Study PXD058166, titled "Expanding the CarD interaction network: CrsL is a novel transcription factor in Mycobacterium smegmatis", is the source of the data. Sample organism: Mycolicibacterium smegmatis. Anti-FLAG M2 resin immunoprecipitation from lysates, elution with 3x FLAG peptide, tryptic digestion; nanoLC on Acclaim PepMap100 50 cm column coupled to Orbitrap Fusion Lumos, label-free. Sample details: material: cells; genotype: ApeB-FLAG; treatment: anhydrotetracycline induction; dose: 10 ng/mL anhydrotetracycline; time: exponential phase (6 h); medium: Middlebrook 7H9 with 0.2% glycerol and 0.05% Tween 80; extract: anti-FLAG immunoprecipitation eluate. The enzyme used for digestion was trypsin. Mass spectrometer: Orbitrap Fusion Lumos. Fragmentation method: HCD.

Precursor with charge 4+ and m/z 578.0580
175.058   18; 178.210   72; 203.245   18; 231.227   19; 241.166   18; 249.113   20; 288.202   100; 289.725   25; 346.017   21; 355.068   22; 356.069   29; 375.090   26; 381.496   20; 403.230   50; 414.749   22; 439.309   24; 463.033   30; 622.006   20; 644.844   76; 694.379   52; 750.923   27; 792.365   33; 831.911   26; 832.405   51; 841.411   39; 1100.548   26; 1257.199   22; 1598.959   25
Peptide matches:
1. EGVHTVGELVARTESDLLDIR: 0.90
Calculated mass: 2308.2023 Da
Error: +0.3 ppm
Matched intensity: 41%
Measured neutral mass: 2308.203 Da
Order not shown by the fragments: E1-E8, A11-L18, I20-R21
Peak labels: y2 = 288.202, y3 = 403.230, y11 2+ = 644.844, y12 2+ = 694.379, y13 2+ = 750.923, b16-H2O 2+ = 831.911, b16-NH3 2+ = 832.405